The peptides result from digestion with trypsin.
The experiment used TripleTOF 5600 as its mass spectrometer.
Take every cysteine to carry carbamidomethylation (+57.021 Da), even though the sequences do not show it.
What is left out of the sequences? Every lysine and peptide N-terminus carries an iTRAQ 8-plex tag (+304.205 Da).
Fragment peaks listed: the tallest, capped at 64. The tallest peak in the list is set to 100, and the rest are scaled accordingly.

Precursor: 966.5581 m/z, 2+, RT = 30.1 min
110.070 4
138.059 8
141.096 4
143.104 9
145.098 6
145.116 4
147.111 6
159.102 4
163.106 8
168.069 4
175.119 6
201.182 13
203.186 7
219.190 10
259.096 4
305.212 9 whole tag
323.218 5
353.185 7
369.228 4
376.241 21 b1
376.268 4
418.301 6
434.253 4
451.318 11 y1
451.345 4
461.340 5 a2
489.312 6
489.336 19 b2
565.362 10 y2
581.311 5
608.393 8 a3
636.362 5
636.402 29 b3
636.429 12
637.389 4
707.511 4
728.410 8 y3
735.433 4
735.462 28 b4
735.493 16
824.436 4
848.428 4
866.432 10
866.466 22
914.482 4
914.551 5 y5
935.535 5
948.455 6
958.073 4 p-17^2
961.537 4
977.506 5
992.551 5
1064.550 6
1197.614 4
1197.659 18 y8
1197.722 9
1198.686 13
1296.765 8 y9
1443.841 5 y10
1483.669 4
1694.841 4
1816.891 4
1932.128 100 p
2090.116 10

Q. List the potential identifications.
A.
1) ALFVPSVSVYNK [99%]

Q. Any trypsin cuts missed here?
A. None present.

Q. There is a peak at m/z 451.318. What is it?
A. The m/z 451.318 peak is y1, meaning the last residue (K), charge 1+.